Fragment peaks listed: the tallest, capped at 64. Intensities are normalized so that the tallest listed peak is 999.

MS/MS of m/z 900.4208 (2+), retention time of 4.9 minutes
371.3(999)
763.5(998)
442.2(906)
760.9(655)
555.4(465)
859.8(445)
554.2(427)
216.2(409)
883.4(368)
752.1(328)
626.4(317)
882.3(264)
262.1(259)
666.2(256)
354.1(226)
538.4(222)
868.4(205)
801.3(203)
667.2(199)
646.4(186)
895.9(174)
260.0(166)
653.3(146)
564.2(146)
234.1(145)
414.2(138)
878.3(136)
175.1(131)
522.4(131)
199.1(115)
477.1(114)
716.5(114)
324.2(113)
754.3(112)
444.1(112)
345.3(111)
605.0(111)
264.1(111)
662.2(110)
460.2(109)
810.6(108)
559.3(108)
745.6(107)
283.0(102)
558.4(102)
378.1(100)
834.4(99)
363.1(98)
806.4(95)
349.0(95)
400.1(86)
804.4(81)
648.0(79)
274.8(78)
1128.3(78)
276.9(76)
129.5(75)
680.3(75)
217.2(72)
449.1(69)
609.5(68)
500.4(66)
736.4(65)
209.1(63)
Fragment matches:
175.1 → y1
371.3 → y3
442.2 → y4
555.4 → y5
626.4 → y6
763.5 → y7
878.3 → y8
216.2 → b2
363.1 → b3
477.1 → b4
564.2 → b5
538.4 → y5-17
609.5 → y6-17
745.6 → y7-18
199.1 → b2-17
345.3 → b3-18
460.2 → b4-17
449.1 → a4
Putative peptide: SQM[Oxidation]NSQTEDHALAPVR
Estimated confidence: 99%
Other contenders: n/a
Modified residues: oxidation on M3 | Calculated monoisotopic mass: 1798.8268 Da | Precursor mass error: +0.1 ppm

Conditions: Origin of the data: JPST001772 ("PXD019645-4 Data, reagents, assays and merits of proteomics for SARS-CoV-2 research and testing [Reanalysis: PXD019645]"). For digestion, trypsin was used. Instrument | Orbitrap Fusion Lumos. MS2 resolution: low (0.5 m/z tolerance).